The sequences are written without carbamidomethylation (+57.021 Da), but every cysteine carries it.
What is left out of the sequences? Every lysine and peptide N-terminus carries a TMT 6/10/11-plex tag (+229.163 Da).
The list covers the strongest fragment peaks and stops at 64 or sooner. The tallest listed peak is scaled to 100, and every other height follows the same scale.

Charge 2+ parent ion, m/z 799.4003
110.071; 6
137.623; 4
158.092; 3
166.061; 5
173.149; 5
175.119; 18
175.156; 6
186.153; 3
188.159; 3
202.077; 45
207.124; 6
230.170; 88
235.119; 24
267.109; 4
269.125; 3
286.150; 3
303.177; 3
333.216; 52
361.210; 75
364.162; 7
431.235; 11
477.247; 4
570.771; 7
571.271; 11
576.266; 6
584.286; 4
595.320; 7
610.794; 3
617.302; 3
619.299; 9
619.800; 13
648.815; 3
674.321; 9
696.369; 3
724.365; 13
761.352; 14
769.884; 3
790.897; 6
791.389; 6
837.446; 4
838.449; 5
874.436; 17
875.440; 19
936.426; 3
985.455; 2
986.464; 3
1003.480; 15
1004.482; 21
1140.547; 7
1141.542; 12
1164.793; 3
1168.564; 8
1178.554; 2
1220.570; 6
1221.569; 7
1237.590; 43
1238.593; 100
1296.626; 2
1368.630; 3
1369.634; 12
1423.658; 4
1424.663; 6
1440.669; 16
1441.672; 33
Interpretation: MPHELSGGEQQR (prob. 99%)
Molecular formula: C63[13C]4H109N20[15N]O22S
Theoretical neutral mass: 1596.7881 Da
Bond coverage: 10 of 11
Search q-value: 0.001
Annotated peaks:
| m/z | ion |
|---|---|
| 110.071 | Imm-H |
| 158.092 | y1-NH3 |
| 175.119 | y1 |
| 207.124 | internal PH-CO |
| 230.170 | intact tag |
| 235.119 | internal PH |
| 267.109 | internal HE |
| 286.150 | y2-NH3 |
| 303.177 | y2 |
| 333.216 | a1 |
| 361.210 | b1 |
| 364.162 | internal PHE |
| 431.235 | y3 |
| 477.247 | internal PHEL |
| 570.771 | y10 2+ |
| 584.286 | b9 2+ |
| 595.320 | b3 |
| 617.302 | y5 |
| 619.299 | y11 2+ |
| 619.800 | y11 2+ iso1 |
| 674.321 | y6 |
| 696.369 | a4 |
| 724.365 | b4 |
| 761.352 | y7 |
| 837.446 | b5 |
| 874.436 | y8 |
| 875.440 | y8 iso1 |
| 1003.480 | y9 |
| 1140.547 | y10 |
| 1220.570 | y11-NH3 |
| 1221.569 | y11-NH3 iso1 |
| 1237.590 | y11 |

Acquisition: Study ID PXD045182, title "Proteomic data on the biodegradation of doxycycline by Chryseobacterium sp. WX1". Origin (species): Chryseobacterium sp. P567. The sample: strain: WX1; material: cells; time: 24 h; medium: doxycycline degradation medium. The protease here was trypsin. Fragmentation: HCD; instrument: Orbitrap Exploris 480.